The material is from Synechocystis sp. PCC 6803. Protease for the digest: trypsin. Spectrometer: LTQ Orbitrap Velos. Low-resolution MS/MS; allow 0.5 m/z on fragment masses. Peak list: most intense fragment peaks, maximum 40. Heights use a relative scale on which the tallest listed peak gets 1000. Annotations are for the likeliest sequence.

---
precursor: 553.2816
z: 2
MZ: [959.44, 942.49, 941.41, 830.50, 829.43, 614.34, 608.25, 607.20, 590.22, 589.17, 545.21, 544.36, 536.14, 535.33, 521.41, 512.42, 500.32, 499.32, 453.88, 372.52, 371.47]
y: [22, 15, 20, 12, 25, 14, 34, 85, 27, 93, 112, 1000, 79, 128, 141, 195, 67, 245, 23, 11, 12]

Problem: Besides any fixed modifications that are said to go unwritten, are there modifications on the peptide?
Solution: Yes (oxidation on M2).

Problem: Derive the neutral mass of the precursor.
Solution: That works out to 1104.549 Da: (m/z − 1.00728) × 2.

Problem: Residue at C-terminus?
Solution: Lysine [K].

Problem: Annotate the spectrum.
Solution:
- y5+, 499.32
- y5+ isotope, 500.32
- prec-H2O++, 544.36
- b5-H2O+, 589.17
- b5+, 607.20
- b5+ isotope, 608.25
- b9-H2O+, 941.41

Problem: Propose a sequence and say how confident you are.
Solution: EM(+15.99)SKDPAALK [near certain]

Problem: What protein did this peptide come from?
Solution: Sll1757 protein (sll1757, P73652), residues 211 to 220.

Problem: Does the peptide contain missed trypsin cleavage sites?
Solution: 1 in total, after K4.

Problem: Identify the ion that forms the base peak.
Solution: You are looking at prec-H2O++ at m/z 544.36, which corresponds to the whole peptide after loss of water.

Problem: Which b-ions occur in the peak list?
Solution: b5.